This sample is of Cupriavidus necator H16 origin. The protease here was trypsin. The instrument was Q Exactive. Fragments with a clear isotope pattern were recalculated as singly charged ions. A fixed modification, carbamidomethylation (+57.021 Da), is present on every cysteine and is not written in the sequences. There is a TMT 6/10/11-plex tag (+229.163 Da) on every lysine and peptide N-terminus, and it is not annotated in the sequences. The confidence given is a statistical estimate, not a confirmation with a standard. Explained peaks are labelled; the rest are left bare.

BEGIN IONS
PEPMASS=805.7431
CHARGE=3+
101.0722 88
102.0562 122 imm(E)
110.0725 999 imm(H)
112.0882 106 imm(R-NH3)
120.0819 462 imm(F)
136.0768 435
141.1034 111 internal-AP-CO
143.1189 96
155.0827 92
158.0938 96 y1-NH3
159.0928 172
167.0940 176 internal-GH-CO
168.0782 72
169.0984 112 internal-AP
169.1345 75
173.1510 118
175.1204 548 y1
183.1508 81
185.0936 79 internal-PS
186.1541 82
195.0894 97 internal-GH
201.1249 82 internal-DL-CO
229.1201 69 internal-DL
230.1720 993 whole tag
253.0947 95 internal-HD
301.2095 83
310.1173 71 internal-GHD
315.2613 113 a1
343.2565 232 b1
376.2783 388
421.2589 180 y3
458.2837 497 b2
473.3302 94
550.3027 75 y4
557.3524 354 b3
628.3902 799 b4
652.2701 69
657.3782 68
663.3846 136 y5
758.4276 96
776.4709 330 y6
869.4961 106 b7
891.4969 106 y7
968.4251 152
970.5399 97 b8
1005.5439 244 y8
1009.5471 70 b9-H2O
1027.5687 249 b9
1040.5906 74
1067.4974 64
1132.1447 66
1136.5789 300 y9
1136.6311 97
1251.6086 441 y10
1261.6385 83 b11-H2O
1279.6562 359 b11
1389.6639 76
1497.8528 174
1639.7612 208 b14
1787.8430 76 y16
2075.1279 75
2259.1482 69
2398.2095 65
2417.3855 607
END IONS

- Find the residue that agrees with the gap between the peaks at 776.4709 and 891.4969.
  Between the peaks lies a gap of 115.0260, matching aspartate (D), for which the residue mass is 115.0269.

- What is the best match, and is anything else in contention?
  LDVAPSGTGHDMNDLLEFVR
Estimated confidence: 99%
Alternatives: nothing close

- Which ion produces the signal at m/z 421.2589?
  The ion y3 accounts for m/z 421.2589: the last 3 residues (FVR), charge 1+.

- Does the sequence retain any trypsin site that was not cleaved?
  No.